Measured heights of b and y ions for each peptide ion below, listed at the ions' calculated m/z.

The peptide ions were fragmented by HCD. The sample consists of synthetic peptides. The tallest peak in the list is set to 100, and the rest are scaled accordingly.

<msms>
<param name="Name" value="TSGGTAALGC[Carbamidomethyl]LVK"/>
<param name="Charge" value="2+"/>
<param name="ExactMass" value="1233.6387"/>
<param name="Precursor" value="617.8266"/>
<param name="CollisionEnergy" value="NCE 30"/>
<msms>
  <ion mz="147.1128" intensity="31" ion="y1"/>
  <ion mz="189.0870" intensity="65" ion="b2"/>
  <ion mz="246.1084" intensity="4" ion="b3"/>
  <ion mz="246.1812" intensity="16" ion="y2"/>
  <ion mz="303.1299" intensity="17" ion="b4"/>
  <ion mz="359.2653" intensity="9" ion="y3"/>
  <ion mz="404.1776" intensity="8" ion="b5"/>
  <ion mz="416.2415" intensity="2" ion="y8++"/>
  <ion mz="466.7653" intensity="2" ion="y9++"/>
  <ion mz="475.2147" intensity="5" ion="b6"/>
  <ion mz="519.2960" intensity="12" ion="y4"/>
  <ion mz="523.7868" intensity="1" ion="y11++"/>
  <ion mz="546.2518" intensity="7" ion="b7"/>
  <ion mz="567.3028" intensity="3" ion="y12++"/>
  <ion mz="576.3174" intensity="92" ion="y5"/>
  <ion mz="659.3359" intensity="4" ion="b8"/>
  <ion mz="689.4014" intensity="73" ion="y6"/>
  <ion mz="760.4386" intensity="100" ion="y7"/>
  <ion mz="831.4757" intensity="79" ion="y8"/>
  <ion mz="932.5234" intensity="26" ion="y9"/>
  <ion mz="989.5448" intensity="25" ion="y10"/>
  <ion mz="1046.5663" intensity="80" ion="y11"/>
  <ion mz="1088.5405" intensity="1" ion="b12"/>
  <ion mz="1133.5983" intensity="8" ion="y12"/>
</msms>
</msms>

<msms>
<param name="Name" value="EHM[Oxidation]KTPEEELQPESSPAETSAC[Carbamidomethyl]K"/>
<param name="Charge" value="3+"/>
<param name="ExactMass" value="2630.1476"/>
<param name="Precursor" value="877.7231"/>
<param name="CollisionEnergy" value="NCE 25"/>
<msms>
  <ion mz="307.1435" intensity="3" ion="y2"/>
  <ion mz="432.2000" intensity="5" ion="y8++"/>
  <ion mz="465.2126" intensity="3" ion="y4"/>
  <ion mz="564.2373" intensity="11" ion="b9++"/>
  <ion mz="566.2603" intensity="5" ion="y5"/>
  <ion mz="620.7794" intensity="22" ion="b10++"/>
  <ion mz="632.2797" intensity="79" ion="y12++"/>
  <ion mz="643.2868" intensity="6" ion="b5"/>
  <ion mz="684.8087" intensity="100" ion="b11++"/>
  <ion mz="696.3090" intensity="7" ion="y13++"/>
  <ion mz="733.3350" intensity="2" ion="b12++"/>
  <ion mz="797.8563" intensity="7" ion="b13++"/>
  <ion mz="841.3723" intensity="9" ion="b14++"/>
  <ion mz="863.3928" intensity="28" ion="y8"/>
  <ion mz="869.3822" intensity="5" ion="b7"/>
  <ion mz="884.8884" intensity="9" ion="b15++"/>
  <ion mz="950.4247" intensity="11" ion="y9"/>
  <ion mz="998.4247" intensity="3" ion="b8"/>
  <ion mz="1037.4568" intensity="14" ion="y10"/>
  <ion mz="1127.4674" intensity="4" ion="b9"/>
  <ion mz="1166.4994" intensity="6" ion="y11"/>
  <ion mz="1240.5514" intensity="8" ion="b10"/>
  <ion mz="1263.5521" intensity="93" ion="y12"/>
  <ion mz="1368.6100" intensity="27" ion="b11"/>
  <ion mz="1391.6107" intensity="3" ion="y13"/>
</msms>
</msms>

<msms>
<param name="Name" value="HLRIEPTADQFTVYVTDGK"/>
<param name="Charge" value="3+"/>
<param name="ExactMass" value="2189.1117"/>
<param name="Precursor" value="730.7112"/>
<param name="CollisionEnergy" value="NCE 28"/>
<msms>
  <ion mz="147.1128" intensity="4" ion="y1"/>
  <ion mz="204.1343" intensity="18" ion="y2"/>
  <ion mz="251.1503" intensity="6" ion="b2"/>
  <ion mz="319.1612" intensity="11" ion="y3"/>
  <ion mz="325.1927" intensity="9" ion="b5++"/>
  <ion mz="373.7190" intensity="7" ion="b6++"/>
  <ion mz="420.2089" intensity="27" ion="y4"/>
  <ion mz="424.2429" intensity="22" ion="b7++"/>
  <ion mz="459.7614" intensity="21" ion="b8++"/>
  <ion mz="517.2749" intensity="63" ion="b9++"/>
  <ion mz="519.2773" intensity="22" ion="y5"/>
  <ion mz="581.3042" intensity="100" ion="b10++"/>
  <ion mz="649.3780" intensity="25" ion="b5"/>
  <ion mz="654.8384" intensity="38" ion="b11++"/>
  <ion mz="682.3406" intensity="66" ion="y6"/>
  <ion mz="705.3622" intensity="29" ion="b12++"/>
  <ion mz="754.8964" intensity="12" ion="b13++"/>
  <ion mz="771.3777" intensity="10" ion="y14++"/>
  <ion mz="781.4091" intensity="39" ion="y7"/>
  <ion mz="836.4281" intensity="9" ion="b14++"/>
  <ion mz="847.4785" intensity="10" ion="b7"/>
  <ion mz="882.4567" intensity="75" ion="y8"/>
  <ion mz="885.9623" intensity="6" ion="b15++"/>
  <ion mz="918.5156" intensity="17" ion="b8"/>
  <ion mz="936.4861" intensity="1" ion="b16++"/>
  <ion mz="970.4916" intensity="2" ion="y17++"/>
  <ion mz="993.9996" intensity="2" ion="b17++"/>
  <ion mz="1027.0337" intensity="5" ion="y18++"/>
  <ion mz="1029.5251" intensity="43" ion="y9"/>
  <ion mz="1033.5425" intensity="28" ion="b9"/>
  <ion mz="1157.5837" intensity="10" ion="y10"/>
  <ion mz="1161.6011" intensity="18" ion="b10"/>
  <ion mz="1272.6107" intensity="7" ion="y11"/>
  <ion mz="1308.6696" intensity="5" ion="b11"/>
  <ion mz="1343.6478" intensity="3" ion="y12"/>
</msms>
</msms>

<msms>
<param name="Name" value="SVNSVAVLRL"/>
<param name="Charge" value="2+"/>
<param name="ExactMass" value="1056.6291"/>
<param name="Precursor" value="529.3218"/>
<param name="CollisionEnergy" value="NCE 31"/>
<msms>
  <ion mz="132.1019" intensity="15" ion="y1"/>
  <ion mz="187.1077" intensity="28" ion="b2"/>
  <ion mz="288.2030" intensity="9" ion="y2"/>
  <ion mz="301.1506" intensity="14" ion="b3"/>
  <ion mz="388.1827" intensity="10" ion="b4"/>
  <ion mz="401.2871" intensity="20" ion="y3"/>
  <ion mz="500.3555" intensity="21" ion="y4"/>
  <ion mz="571.3926" intensity="100" ion="y5"/>
  <ion mz="670.4610" intensity="27" ion="y6"/>
  <ion mz="757.4930" intensity="31" ion="y7"/>
  <ion mz="871.5359" intensity="87" ion="y8"/>
</msms>
</msms>

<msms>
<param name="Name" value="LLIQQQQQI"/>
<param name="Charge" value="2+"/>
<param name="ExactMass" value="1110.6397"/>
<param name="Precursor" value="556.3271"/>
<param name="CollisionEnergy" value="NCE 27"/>
<msms>
  <ion mz="132.1019" intensity="65" ion="y1"/>
  <ion mz="227.1754" intensity="100" ion="b2"/>
  <ion mz="260.1605" intensity="30" ion="y2"/>
  <ion mz="340.2595" intensity="34" ion="b3"/>
  <ion mz="388.2191" intensity="7" ion="y3"/>
  <ion mz="468.3181" intensity="34" ion="b4"/>
  <ion mz="516.2776" intensity="13" ion="y4"/>
  <ion mz="596.3766" intensity="27" ion="b5"/>
  <ion mz="644.3362" intensity="7" ion="y5"/>
  <ion mz="724.4352" intensity="36" ion="b6"/>
  <ion mz="852.4938" intensity="26" ion="b7"/>
</msms>
</msms>

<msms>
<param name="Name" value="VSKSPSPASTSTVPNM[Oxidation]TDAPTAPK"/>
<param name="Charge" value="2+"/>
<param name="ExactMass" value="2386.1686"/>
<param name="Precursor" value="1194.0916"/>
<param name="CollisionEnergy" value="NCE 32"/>
<msms>
  <ion mz="147.1128" intensity="4" ion="y1"/>
  <ion mz="187.1077" intensity="1" ion="b2"/>
  <ion mz="244.1656" intensity="41" ion="y2"/>
  <ion mz="315.2027" intensity="23" ion="y3"/>
  <ion mz="402.2347" intensity="27" ion="b4"/>
  <ion mz="416.2504" intensity="2" ion="y4"/>
  <ion mz="499.2875" intensity="3" ion="b5"/>
  <ion mz="513.3031" intensity="48" ion="y5"/>
  <ion mz="584.3402" intensity="50" ion="y6"/>
  <ion mz="586.3195" intensity="11" ion="b6"/>
  <ion mz="699.3672" intensity="6" ion="y7"/>
  <ion mz="754.4094" intensity="7" ion="b8"/>
  <ion mz="800.4149" intensity="6" ion="y8"/>
  <ion mz="841.4414" intensity="4" ion="b9"/>
  <ion mz="901.4355" intensity="8" ion="y18++"/>
  <ion mz="937.9437" intensity="2" ion="b19++"/>
  <ion mz="942.4891" intensity="6" ion="b10"/>
  <ion mz="947.4503" intensity="3" ion="y9"/>
  <ion mz="993.4778" intensity="17" ion="y20++"/>
  <ion mz="1029.5211" intensity="4" ion="b11"/>
  <ion mz="1036.9939" intensity="9" ion="y21++"/>
  <ion mz="1061.4932" intensity="4" ion="y10"/>
  <ion mz="1072.5125" intensity="3" ion="b22++"/>
  <ion mz="1101.0414" intensity="8" ion="y22++"/>
  <ion mz="1130.5688" intensity="12" ion="b12"/>
  <ion mz="1144.5574" intensity="8" ion="y23++"/>
  <ion mz="1158.5459" intensity="100" ion="y11"/>
  <ion mz="1229.6372" intensity="42" ion="b13"/>
  <ion mz="1257.6144" intensity="9" ion="y12"/>
  <ion mz="1358.6620" intensity="7" ion="y13"/>
  <ion mz="1440.7329" intensity="1" ion="b15"/>
  <ion mz="1445.6941" intensity="9" ion="y14"/>
  <ion mz="1546.7417" intensity="6" ion="y15"/>
  <ion mz="1633.7738" intensity="6" ion="y16"/>
  <ion mz="1704.8109" intensity="2" ion="y17"/>
  <ion mz="1801.8636" intensity="9" ion="y18"/>
  <ion mz="1803.8429" intensity="6" ion="b18"/>
  <ion mz="1874.8800" intensity="4" ion="b19"/>
  <ion mz="1985.9485" intensity="7" ion="y20"/>
</msms>
</msms>

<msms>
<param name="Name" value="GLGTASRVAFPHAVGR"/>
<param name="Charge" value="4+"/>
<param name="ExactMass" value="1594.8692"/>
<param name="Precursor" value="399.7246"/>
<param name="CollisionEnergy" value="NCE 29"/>
<msms>
  <ion mz="171.1128" intensity="10" ion="b2"/>
  <ion mz="175.1190" intensity="4" ion="y1"/>
  <ion mz="228.1343" intensity="1" ion="b3"/>
  <ion mz="232.1404" intensity="2" ion="y2"/>
  <ion mz="270.1561" intensity="9" ion="y5++"/>
  <ion mz="318.6824" intensity="24" ion="y6++"/>
  <ion mz="322.1797" intensity="2" ion="b7++"/>
  <ion mz="331.2088" intensity="11" ion="y3"/>
  <ion mz="392.2166" intensity="1" ion="y7++"/>
  <ion mz="399.5598" intensity="2" ion="y11+++"/>
  <ion mz="402.2459" intensity="39" ion="y4"/>
  <ion mz="423.2388" intensity="4" ion="y12+++"/>
  <ion mz="427.7352" intensity="1" ion="y8++"/>
  <ion mz="456.9214" intensity="9" ion="y13+++"/>
  <ion mz="475.9285" intensity="100" ion="y14+++"/>
  <ion mz="477.2694" intensity="1" ion="y9++"/>
  <ion mz="539.3049" intensity="22" ion="y5"/>
  <ion mz="598.8360" intensity="4" ion="y11++"/>
  <ion mz="634.3546" intensity="11" ion="y12++"/>
  <ion mz="636.3576" intensity="16" ion="y6"/>
  <ion mz="643.3522" intensity="12" ion="b7"/>
  <ion mz="684.8784" intensity="1" ion="y13++"/>
  <ion mz="713.3891" intensity="1" ion="y14++"/>
  <ion mz="783.4260" intensity="1" ion="y7"/>
  <ion mz="854.4631" intensity="1" ion="y8"/>
</msms>
</msms>

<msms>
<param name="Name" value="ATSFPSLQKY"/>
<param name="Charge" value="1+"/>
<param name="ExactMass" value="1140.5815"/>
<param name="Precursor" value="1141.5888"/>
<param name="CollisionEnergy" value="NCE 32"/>
<msms>
  <ion mz="173.0921" intensity="4" ion="b2"/>
  <ion mz="260.1241" intensity="3" ion="b3"/>
  <ion mz="310.1761" intensity="22" ion="y2"/>
  <ion mz="407.1925" intensity="7" ion="b4"/>
  <ion mz="438.2347" intensity="13" ion="y3"/>
  <ion mz="551.3188" intensity="14" ion="y4"/>
  <ion mz="591.2773" intensity="3" ion="b6"/>
  <ion mz="638.3508" intensity="7" ion="y5"/>
  <ion mz="704.3614" intensity="6" ion="b7"/>
  <ion mz="735.4036" intensity="100" ion="y6"/>
  <ion mz="832.4199" intensity="4" ion="b8"/>
  <ion mz="882.4720" intensity="16" ion="y7"/>
  <ion mz="960.5149" intensity="5" ion="b9"/>
  <ion mz="969.5040" intensity="10" ion="y8"/>
</msms>
</msms>

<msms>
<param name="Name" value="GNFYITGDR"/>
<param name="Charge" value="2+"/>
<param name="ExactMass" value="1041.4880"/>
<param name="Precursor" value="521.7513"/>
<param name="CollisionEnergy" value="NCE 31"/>
<msms>
  <ion mz="172.0717" intensity="44" ion="b2"/>
  <ion mz="175.1190" intensity="20" ion="y1"/>
  <ion mz="281.1532" intensity="2" ion="y5++"/>
  <ion mz="290.1459" intensity="1" ion="y2"/>
  <ion mz="319.1401" intensity="27" ion="b3"/>
  <ion mz="347.1674" intensity="18" ion="y3"/>
  <ion mz="448.2150" intensity="67" ion="y4"/>
  <ion mz="482.2034" intensity="3" ion="b4"/>
  <ion mz="561.2991" intensity="100" ion="y5"/>
  <ion mz="724.3624" intensity="76" ion="y6"/>
  <ion mz="871.4308" intensity="28" ion="y7"/>
</msms>
</msms>

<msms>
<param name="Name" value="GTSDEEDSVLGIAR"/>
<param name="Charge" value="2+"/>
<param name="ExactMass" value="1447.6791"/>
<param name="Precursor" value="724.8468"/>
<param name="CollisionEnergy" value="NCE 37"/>
<msms>
  <ion mz="159.0764" intensity="24" ion="b2"/>
  <ion mz="175.1190" intensity="51" ion="y1"/>
  <ion mz="246.1561" intensity="56" ion="y2"/>
  <ion mz="359.2401" intensity="10" ion="y3"/>
  <ion mz="361.1354" intensity="7" ion="b4"/>
  <ion mz="416.2616" intensity="86" ion="y4"/>
  <ion mz="490.1780" intensity="4" ion="b5"/>
  <ion mz="529.3456" intensity="87" ion="y5"/>
  <ion mz="619.2206" intensity="2" ion="b6"/>
  <ion mz="628.4141" intensity="32" ion="y6"/>
  <ion mz="715.4461" intensity="100" ion="y7"/>
  <ion mz="830.4730" intensity="92" ion="y8"/>
  <ion mz="959.5156" intensity="67" ion="y9"/>
  <ion mz="1088.5582" intensity="37" ion="y10"/>
  <ion mz="1203.5852" intensity="21" ion="y11"/>
  <ion mz="1290.6172" intensity="22" ion="y12"/>
</msms>
</msms>

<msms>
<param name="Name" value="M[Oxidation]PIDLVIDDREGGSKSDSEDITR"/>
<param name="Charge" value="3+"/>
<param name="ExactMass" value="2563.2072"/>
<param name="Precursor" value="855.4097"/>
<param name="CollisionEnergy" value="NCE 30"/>
<msms>
  <ion mz="175.1190" intensity="23" ion="y1"/>
  <ion mz="245.0954" intensity="47" ion="b2"/>
  <ion mz="276.1666" intensity="16" ion="y2"/>
  <ion mz="358.1795" intensity="65" ion="b3"/>
  <ion mz="389.2507" intensity="53" ion="y3"/>
  <ion mz="473.2065" intensity="30" ion="b4"/>
  <ion mz="504.2776" intensity="14" ion="y4"/>
  <ion mz="525.7567" intensity="5" ion="y9++"/>
  <ion mz="569.2728" intensity="5" ion="y10++"/>
  <ion mz="586.2905" intensity="22" ion="b5"/>
  <ion mz="626.2942" intensity="10" ion="y12++"/>
  <ion mz="633.3203" intensity="7" ion="y5"/>
  <ion mz="685.3589" intensity="12" ion="b6"/>
  <ion mz="720.3522" intensity="47" ion="y6"/>
  <ion mz="768.8661" intensity="39" ion="y14++"/>
  <ion mz="826.3795" intensity="100" ion="y15++"/>
  <ion mz="883.8930" intensity="40" ion="y16++"/>
  <ion mz="922.4113" intensity="25" ion="y8"/>
  <ion mz="940.4351" intensity="79" ion="y17++"/>
  <ion mz="989.9692" intensity="63" ion="y18++"/>
  <ion mz="1046.5112" intensity="53" ion="y19++"/>
  <ion mz="1104.0248" intensity="72" ion="y20++"/>
  <ion mz="1160.5668" intensity="34" ion="y21++"/>
  <ion mz="1209.0931" intensity="21" ion="y22++"/>
  <ion mz="1251.5812" intensity="7" ion="y12"/>
  <ion mz="1380.6238" intensity="5" ion="y13"/>
</msms>
</msms>

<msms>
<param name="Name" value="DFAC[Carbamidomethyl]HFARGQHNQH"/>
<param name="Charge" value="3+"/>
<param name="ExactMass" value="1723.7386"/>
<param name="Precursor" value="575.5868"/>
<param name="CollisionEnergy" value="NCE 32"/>
<msms>
  <ion mz="156.0768" intensity="100" ion="y1"/>
  <ion mz="263.1026" intensity="30" ion="b2"/>
  <ion mz="284.1353" intensity="3" ion="y2"/>
  <ion mz="334.1397" intensity="10" ion="b3"/>
  <ion mz="398.1783" intensity="8" ion="y3"/>
  <ion mz="438.7128" intensity="2" ion="y7++"/>
  <ion mz="474.2314" intensity="8" ion="y8++"/>
  <ion mz="503.2216" intensity="2" ion="b8++"/>
  <ion mz="535.2372" intensity="3" ion="y4"/>
  <ion mz="547.7656" intensity="18" ion="y9++"/>
  <ion mz="595.7617" intensity="3" ion="b10++"/>
  <ion mz="616.2950" intensity="29" ion="y10++"/>
  <ion mz="631.2293" intensity="3" ion="b5"/>
  <ion mz="663.2958" intensity="5" ion="y5"/>
  <ion mz="664.2911" intensity="11" ion="b11++"/>
  <ion mz="696.3104" intensity="33" ion="y11++"/>
  <ion mz="720.3172" intensity="2" ion="y6"/>
  <ion mz="721.3126" intensity="17" ion="b12++"/>
  <ion mz="731.8289" intensity="49" ion="y12++"/>
  <ion mz="785.3419" intensity="14" ion="b13++"/>
  <ion mz="947.4554" intensity="3" ion="y8"/>
  <ion mz="1094.5238" intensity="3" ion="y9"/>
  <ion mz="1190.5160" intensity="3" ion="b10"/>
</msms>
</msms>

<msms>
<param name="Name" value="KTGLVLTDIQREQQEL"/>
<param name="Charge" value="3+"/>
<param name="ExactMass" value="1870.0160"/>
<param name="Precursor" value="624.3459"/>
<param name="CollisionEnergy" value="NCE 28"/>
<msms>
  <ion mz="132.1019" intensity="57" ion="y1"/>
  <ion mz="389.2031" intensity="6" ion="y3"/>
  <ion mz="400.2554" intensity="6" ion="b4"/>
  <ion mz="414.7449" intensity="6" ion="b8++"/>
  <ion mz="499.3239" intensity="22" ion="b5"/>
  <ion mz="612.4079" intensity="22" ion="b6"/>
  <ion mz="613.3668" intensity="20" ion="b11++"/>
  <ion mz="677.8881" intensity="23" ion="b12++"/>
  <ion mz="741.9174" intensity="77" ion="b13++"/>
  <ion mz="802.4053" intensity="13" ion="y6"/>
  <ion mz="805.9467" intensity="100" ion="b14++"/>
  <ion mz="828.4825" intensity="53" ion="b8"/>
  <ion mz="870.4680" intensity="87" ion="b15++"/>
  <ion mz="930.4639" intensity="9" ion="y7"/>
  <ion mz="941.5666" intensity="6" ion="b9"/>
</msms>
</msms>

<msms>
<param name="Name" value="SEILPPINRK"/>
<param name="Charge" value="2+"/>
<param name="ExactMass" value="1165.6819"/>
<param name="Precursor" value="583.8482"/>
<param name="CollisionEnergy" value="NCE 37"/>
<msms>
  <ion mz="147.1128" intensity="8" ion="y1"/>
  <ion mz="217.0819" intensity="66" ion="b2"/>
  <ion mz="314.2005" intensity="8" ion="y5++"/>
  <ion mz="330.1660" intensity="34" ion="b3"/>
  <ion mz="362.7269" intensity="28" ion="y6++"/>
  <ion mz="417.2568" intensity="1" ion="y3"/>
  <ion mz="419.2689" intensity="1" ion="y7++"/>
  <ion mz="443.2500" intensity="1" ion="b4"/>
  <ion mz="530.3409" intensity="1" ion="y4"/>
  <ion mz="627.3937" intensity="25" ion="y5"/>
  <ion mz="724.4464" intensity="100" ion="y6"/>
  <ion mz="837.5305" intensity="15" ion="y7"/>
  <ion mz="950.6146" intensity="5" ion="y8"/>
</msms>
</msms>